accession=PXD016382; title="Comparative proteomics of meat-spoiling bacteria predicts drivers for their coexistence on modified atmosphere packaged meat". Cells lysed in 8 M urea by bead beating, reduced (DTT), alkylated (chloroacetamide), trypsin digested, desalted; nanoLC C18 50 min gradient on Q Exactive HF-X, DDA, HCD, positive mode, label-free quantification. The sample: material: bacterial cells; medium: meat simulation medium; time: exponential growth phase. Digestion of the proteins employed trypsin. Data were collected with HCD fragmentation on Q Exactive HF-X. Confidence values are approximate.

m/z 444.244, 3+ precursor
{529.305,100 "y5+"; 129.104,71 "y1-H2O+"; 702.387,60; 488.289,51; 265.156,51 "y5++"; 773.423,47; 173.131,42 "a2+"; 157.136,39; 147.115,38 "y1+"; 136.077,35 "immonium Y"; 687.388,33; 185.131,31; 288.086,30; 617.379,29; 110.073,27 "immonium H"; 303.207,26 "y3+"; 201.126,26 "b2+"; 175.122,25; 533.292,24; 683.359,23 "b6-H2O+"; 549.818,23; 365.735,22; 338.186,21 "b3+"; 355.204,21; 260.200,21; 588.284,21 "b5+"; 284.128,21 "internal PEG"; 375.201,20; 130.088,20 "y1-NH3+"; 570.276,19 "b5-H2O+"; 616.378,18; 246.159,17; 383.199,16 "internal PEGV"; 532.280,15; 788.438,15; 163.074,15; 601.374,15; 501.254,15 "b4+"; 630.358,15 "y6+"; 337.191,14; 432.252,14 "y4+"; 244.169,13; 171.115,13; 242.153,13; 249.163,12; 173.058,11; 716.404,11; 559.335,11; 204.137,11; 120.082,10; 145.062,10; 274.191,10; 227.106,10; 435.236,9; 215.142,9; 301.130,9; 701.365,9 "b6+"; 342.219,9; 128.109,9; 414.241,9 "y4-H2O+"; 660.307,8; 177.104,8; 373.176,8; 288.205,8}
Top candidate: SIHYSLTPEGVK (confidence 99%)
Mods: none
Explained intensity: 44%
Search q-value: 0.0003
Neutral mass: 1329.710 Da
Order not fixed by the main ion series: S1-I2, G10-V11